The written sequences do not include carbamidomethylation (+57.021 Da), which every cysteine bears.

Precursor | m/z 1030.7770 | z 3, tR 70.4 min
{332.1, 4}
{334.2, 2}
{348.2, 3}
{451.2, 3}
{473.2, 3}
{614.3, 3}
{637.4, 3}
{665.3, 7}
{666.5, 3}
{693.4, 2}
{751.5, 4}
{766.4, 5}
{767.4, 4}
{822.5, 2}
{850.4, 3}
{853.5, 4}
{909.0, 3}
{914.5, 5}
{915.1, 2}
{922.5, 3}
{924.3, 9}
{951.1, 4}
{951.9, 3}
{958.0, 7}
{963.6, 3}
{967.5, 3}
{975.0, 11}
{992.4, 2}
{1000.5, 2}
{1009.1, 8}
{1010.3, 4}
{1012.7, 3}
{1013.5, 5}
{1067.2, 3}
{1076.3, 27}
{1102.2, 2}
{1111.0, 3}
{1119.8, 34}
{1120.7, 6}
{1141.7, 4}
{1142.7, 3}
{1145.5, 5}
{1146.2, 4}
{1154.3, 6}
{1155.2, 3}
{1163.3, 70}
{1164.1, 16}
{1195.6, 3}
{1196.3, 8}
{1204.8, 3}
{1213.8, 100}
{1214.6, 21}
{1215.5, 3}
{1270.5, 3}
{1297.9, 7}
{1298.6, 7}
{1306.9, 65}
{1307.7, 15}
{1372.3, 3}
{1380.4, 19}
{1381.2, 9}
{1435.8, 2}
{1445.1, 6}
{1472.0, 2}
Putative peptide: MAEFWTSSSDTSFTELEMSTAHYEFR
Estimated confidence: 0.99
Mods: none
Chemical formula: C136H192N32O47S2
Error: +1.1 ppm
Share of listed intensity explained: 64%
Bond coverage: 14 of 25
Order not fixed by the main ion series: M1-E3, S9-D10, S12-L16, M18-T20, E24-R26
Ions assigned: 332.1 b3 | 451.2 y3 | 614.3 y4 | 665.3 b5 | 666.5 b5 M+1 | 751.5 y5 | 766.4 b6 | 822.5 y6 | 853.5 b7 | 924.3 y15++ | 975.0 y16++ | 992.4 y8-H2O | 1076.3 y18++ | 1119.8 y19++ | 1141.7 y9 | 1142.7 y9 M+1 | 1163.3 y20++ | 1213.8 y21++ | 1270.5 y10 | 1306.9 y22++ | 1380.4 y23++

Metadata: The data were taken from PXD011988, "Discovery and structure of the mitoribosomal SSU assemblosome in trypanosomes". The biological source of the sample is Trypanosoma brucei brucei TREU927. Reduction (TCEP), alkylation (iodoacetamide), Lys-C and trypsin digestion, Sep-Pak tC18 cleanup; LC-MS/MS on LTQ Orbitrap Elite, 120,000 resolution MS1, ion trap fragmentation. Recorded for this sample: strain: TREU927; material: affinity-purified mitoribosomal small subunit assembly intermediate. Proteins were proteolysed with trypsin. Mass spectrometer: LTQ Orbitrap Elite. Fragment masses are of low resolution, good to about 0.5 m/z.